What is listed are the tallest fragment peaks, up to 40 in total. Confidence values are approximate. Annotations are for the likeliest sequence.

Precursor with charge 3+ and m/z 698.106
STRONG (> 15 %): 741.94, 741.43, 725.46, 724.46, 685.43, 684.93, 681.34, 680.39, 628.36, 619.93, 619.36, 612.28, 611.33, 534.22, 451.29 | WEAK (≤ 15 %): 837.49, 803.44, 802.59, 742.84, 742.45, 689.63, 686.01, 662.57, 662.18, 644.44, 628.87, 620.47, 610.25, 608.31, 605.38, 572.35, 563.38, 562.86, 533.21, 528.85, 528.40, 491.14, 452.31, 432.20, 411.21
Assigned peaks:
y(1): 451.29
y(1) M+1: 452.31
b(8)²⁺: 528.40
b(9)-H2O²⁺: 562.86
y(2): 611.33
y(2) M+1: 612.28
b(10)-H2O²⁺: 619.36
b(10)²⁺: 628.36
b(3): 644.44
b(11)²⁺: 684.93
y(3): 724.46
y(3) M+1: 725.46
b(12)²⁺: 741.94
b(5): 802.59
b(5) M+1: 803.44
y(4): 837.49
Sequence: (tmtpro)-ILLGTPGVSLLIC(cam)K(tmtpro)
Certainty: good
Formula: C84[13C]14H172N18[15N]4O24S; Intensity explained: 55%; Precursor neutral mass: 2091.296 Da; Residues whose order the peaks leave open: I1-L3, G4-T5, P6-V8, S9-L10

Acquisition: The sample analysed here came from Homo sapiens. Sample details: strain: Ramos; material: cells; extract: streptavidin enrichment of probe-labelled proteins (protein-directed ABPP); method: TMT multiplex, MS3, Orbitrap; multiplexed conditions: DMSO or competitors FWG-1A, FWG-1B, FWG-2A, FWG-2B (50 µM, 3 h) followed by alkyne probes FWG-3A, FWG-3B, FWG-4A, FWG-4B (10 µM, 1 h); fraction: 03. The peptides result from digestion with trypsin. Method used for fragmentation: CID. MS2 resolution: low (0.5 m/z tolerance).